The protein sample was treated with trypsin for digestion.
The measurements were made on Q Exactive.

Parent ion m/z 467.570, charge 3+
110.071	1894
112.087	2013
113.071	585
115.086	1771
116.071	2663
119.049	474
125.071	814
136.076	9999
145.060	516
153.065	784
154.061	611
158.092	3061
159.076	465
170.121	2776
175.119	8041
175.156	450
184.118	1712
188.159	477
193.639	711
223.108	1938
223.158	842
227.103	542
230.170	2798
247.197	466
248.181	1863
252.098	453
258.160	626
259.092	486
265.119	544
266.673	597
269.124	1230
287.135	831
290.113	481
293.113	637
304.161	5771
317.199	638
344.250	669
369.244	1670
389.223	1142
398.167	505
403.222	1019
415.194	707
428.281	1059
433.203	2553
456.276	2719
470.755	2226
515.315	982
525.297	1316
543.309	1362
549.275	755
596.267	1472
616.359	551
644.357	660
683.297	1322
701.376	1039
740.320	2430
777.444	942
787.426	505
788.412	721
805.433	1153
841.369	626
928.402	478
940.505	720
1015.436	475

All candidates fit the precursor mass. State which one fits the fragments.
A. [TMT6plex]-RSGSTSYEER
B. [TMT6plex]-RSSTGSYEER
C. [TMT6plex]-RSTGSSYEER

It's B: [TMT6plex]-RSSTGSYEER. Counting the matched b and y ions gives 11 for A, 13 for B and 11 for C.

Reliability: high
Labelled peaks:
m/z 112.087: immonium R-NH3
m/z 136.076: immonium Y
m/z 145.060: GS internal
m/z 158.092: y1-NH3
m/z 159.076: TG internal
m/z 175.119: y1
m/z 193.639: b1^2
m/z 230.170: intact tag
m/z 259.092: EE internal
m/z 265.119: YE-CO internal
m/z 287.135: y2-NH3
m/z 293.113: YE internal
m/z 304.161: y2
m/z 403.222: b6^2
m/z 415.194: y3-H2O
m/z 433.203: y3
m/z 456.276: b2-NH3
m/z 543.309: b3-NH3
m/z 549.275: b8^2
m/z 596.267: y4
m/z 644.357: b4-NH3
m/z 683.297: y5
m/z 701.376: b5-NH3
m/z 740.320: y6
m/z 777.444: a6
m/z 787.426: b6-H2O
m/z 788.412: b6-NH3
m/z 805.433: b6
m/z 841.369: y7
m/z 928.402: y8
m/z 1015.436: y9